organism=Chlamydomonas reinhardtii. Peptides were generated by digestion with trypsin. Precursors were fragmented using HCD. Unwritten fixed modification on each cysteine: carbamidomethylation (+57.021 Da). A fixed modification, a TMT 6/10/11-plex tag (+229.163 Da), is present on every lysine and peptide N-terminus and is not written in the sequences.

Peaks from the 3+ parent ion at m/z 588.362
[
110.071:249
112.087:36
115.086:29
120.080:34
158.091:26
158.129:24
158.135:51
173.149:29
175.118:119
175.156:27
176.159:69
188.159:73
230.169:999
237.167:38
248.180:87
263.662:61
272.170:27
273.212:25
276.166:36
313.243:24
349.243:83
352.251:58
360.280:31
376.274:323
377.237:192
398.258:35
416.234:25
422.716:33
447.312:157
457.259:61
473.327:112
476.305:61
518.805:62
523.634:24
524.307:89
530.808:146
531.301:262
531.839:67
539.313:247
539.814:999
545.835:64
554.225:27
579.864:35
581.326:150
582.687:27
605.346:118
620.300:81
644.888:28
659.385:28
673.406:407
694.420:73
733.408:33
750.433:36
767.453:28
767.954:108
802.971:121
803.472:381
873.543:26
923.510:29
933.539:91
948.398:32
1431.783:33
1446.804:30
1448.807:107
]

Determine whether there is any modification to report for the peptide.
Negative.

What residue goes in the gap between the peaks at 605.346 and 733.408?
Spacing 128.062 -> glutamine (Q), residue mass 128.059.

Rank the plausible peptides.
FVEQKPEAK 99%

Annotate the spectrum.
120.08,imm. F
230.17,intact tag
349.24,a1
376.27,y1
377.24,b1
447.31,y2
476.31,b2
545.84,b5++
579.86,y6++
582.69,parent-NH3+++
605.35,b3
673.41,y4
733.41,b4

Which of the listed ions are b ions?
b1, b2, b3, b4 and b5.

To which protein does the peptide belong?
Elongation factor 3 (CHLRE_04g222700v5, A8ISZ1), residues 649 to 657.

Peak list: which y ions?
y1, y2, y4 and y6.

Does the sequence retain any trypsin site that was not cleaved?
No site was missed.